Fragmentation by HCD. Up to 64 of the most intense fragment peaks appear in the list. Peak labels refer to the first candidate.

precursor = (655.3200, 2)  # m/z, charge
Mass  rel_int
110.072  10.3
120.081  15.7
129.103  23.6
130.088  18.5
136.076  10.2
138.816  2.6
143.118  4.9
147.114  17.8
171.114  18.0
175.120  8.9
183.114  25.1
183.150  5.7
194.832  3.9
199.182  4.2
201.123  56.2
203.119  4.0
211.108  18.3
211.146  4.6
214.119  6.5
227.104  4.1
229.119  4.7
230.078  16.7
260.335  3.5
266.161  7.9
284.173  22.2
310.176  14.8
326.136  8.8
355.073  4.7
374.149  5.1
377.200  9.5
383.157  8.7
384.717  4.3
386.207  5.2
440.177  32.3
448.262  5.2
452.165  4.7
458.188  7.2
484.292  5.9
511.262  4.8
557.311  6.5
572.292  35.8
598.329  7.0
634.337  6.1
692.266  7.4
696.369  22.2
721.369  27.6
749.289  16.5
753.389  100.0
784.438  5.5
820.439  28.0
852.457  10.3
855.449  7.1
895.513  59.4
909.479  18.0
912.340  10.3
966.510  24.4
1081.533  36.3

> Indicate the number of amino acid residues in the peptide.
13 amino acid residues.

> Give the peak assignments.
753.389 y(7), 201.123 a(2), 1081.533 y(11), 440.177 b(5)-H2O, 966.510 y(10), 129.103 y(1)-H2O, 284.173 y(2), 696.369 y(6), 130.088 y(1)-NH3, 211.108 b(2)-H2O, 909.479 y(9), 147.114 y(1), 230.078 int DGG, 110.072 Imm-H, 852.457 y(8), 377.200 y(7)²⁺, 326.136 b(3)-H2O, 383.157 b(4)-H2O, 266.161 y(2)-H2O, 458.188 b(5), 214.119 int GGV, 484.292 y(4), 229.119 b(2)

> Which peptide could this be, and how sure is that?
EVDGGVGPDTVHK
Estimated probability: 90%

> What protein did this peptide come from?
Ribulose-phosphate 3-epimerase (RPE, Q96AT9), residues 173 to 185.